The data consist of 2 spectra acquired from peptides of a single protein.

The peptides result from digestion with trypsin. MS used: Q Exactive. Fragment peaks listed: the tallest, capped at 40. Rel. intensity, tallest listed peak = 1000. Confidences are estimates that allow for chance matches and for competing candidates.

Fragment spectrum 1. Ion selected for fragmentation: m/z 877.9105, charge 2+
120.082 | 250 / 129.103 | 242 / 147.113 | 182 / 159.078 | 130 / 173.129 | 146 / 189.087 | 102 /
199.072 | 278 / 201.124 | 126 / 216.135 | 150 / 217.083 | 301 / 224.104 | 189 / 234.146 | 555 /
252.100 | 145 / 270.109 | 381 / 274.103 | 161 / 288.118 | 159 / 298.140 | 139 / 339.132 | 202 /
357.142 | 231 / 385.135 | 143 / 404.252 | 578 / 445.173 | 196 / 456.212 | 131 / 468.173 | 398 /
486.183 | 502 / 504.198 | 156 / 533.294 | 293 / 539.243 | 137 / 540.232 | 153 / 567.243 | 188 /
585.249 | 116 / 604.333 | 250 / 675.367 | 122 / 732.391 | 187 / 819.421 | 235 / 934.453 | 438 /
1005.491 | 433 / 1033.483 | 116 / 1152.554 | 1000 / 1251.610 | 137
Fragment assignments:
* 147.11 = y1
* 234.15 = y2
* 404.25 = y4
* 533.29 = y5
* 604.33 = y6
* 675.37 = y7
* 732.39 = y8
* 819.42 = y9
* 934.45 = y10
* 1005.49 = y11
* 1152.55 = y12
* 1251.61 = y13
* 217.08 = b2
* 288.12 = b3
* 504.20 = b5
* 129.10 = y1-H2O
* 216.14 = y2-H2O
* 199.07 = b2-H2O
* 270.11 = b3-H2O
* 385.14 = b4-H2O
* 486.18 = b5-H2O
* 585.25 = b6-H2O
* 189.09 = a2
* 159.08 = internal SA
* 173.13 = internal TV-CO
* 201.12 = internal TV
* 274.10 = internal SAD
* 120.08 = imm. F
Plausible peptides:
1) ESADTVFADSGAAEGISK (prob. 0.99)

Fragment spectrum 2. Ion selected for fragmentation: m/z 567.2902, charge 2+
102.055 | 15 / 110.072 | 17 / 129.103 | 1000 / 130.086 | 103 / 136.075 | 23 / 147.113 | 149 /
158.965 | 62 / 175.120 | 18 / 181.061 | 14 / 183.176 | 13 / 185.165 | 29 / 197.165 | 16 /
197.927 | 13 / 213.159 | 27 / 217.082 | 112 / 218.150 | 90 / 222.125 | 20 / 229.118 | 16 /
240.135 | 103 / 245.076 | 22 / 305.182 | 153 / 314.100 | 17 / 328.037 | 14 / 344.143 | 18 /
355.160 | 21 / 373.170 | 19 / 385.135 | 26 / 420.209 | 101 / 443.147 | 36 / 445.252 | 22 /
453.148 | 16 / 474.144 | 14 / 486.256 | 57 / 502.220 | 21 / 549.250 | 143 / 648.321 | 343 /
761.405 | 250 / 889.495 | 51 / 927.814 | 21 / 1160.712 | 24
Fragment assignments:
* 147.11 = y1
* 218.15 = y2
* 305.18 = y3
* 420.21 = y4
* 549.25 = y5
* 648.32 = y6
* 761.41 = y7
* 889.50 = y8
* 445.25 = y8(2+)
* 245.08 = b2
* 373.17 = b3
* 486.26 = b4
* 129.10 = y1-H2O
* 130.09 = y1-NH3
* 355.16 = b3-H2O
* 217.08 = a2
* 185.17 = internal IV-CO
* 213.16 = internal IV
* 229.12 = internal VE
* 344.14 = internal VED
* 102.06 = imm. E
Plausible peptides:
1) DEKIVEDSAK (prob. 0.99)

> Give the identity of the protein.
Do family serine endopeptidase (FUT82_02860, A0A0B7GXS8, Treponema phagedenis).

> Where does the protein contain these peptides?
ESADTVFADSGAAEGISK (34-51), DEKIVEDSAK (398-407).

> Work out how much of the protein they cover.
The protein has 501 residues and they cover 28 of them (6%).